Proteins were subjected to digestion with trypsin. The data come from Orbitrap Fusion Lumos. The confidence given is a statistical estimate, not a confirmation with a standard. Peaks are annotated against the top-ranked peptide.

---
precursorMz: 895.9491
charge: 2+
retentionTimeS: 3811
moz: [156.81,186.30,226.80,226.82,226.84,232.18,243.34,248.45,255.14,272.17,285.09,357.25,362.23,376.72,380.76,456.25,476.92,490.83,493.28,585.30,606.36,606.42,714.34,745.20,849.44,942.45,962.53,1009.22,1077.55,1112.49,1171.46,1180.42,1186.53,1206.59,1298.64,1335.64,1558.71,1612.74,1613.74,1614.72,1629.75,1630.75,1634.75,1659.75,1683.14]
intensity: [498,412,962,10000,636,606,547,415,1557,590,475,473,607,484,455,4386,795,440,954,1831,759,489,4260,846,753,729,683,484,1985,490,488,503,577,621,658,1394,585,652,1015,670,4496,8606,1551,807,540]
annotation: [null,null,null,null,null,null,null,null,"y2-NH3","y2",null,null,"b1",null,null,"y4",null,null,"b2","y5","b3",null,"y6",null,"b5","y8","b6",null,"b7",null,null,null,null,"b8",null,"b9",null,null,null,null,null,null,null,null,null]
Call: [TMTpro]-GMLNELDEEPSPR [99%]
Elemental formula: C69[13C]7H124N18[15N]2O27S
Calculated mass: 1789.8841 Da
Share of listed intensity explained: 34%
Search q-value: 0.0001
Residues whose order the peaks leave open: N4-E5, P10-S11, P12-R13